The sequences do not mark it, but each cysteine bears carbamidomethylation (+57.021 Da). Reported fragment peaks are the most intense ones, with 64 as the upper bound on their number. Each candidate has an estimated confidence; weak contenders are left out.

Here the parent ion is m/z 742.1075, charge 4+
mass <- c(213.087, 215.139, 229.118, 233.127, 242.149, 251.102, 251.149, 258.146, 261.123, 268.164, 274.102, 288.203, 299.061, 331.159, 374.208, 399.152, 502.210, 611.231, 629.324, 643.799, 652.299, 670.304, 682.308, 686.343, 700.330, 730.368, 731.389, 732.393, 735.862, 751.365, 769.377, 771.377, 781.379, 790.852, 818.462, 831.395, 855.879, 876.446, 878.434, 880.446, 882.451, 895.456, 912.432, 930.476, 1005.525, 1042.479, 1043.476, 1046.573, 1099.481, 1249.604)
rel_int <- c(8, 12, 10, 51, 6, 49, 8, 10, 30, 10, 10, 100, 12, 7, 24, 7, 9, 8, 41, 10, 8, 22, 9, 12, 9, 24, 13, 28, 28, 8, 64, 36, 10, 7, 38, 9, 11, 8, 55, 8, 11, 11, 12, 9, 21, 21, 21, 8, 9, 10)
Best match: TGDLDPAVIPYLMDNTEDFKTPEDIR, probability 90%
Calculated mass: 2964.4063 Da; Matched intensity: 42%; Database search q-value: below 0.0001; Protein match: Acetate kinase (ackA, Q8DS57); Protein positions: 241-266; Neutral mass: 2964.401 Da; Order taken from the database: T1-D3, L4-D5, P6-A7, P10-Y11, M13-T16, E17-D18, F19-K20, P22-D24, I25-R26
Labelled peaks: 268.164 [PAV internal], 274.102 [b_3], 288.203 [y_2], 374.208 [IPY internal], 502.210 [b_5], 629.324 [y_5], 652.299 [b_7-H2O], 670.304 [b_7], 730.368 [y_6], 751.365 [b_8-H2O], 769.377 [b_8], 855.879 [y_14^2], 882.451 [b_9], 912.432 [y_15^2], 1005.525 [y_8], 1042.479 [y_17^2], 1249.604 [y_10]

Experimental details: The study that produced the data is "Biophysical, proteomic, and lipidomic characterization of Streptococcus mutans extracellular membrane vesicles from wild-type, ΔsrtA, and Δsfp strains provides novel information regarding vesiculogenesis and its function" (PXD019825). Source species: Streptococcus mutans serotype C. Sample conditions: material: cytoplasmic membrane; medium: Terleckyj defined medium; genotype: srtA deletion. The protease used was trypsin. Acquired on Q Exactive HF.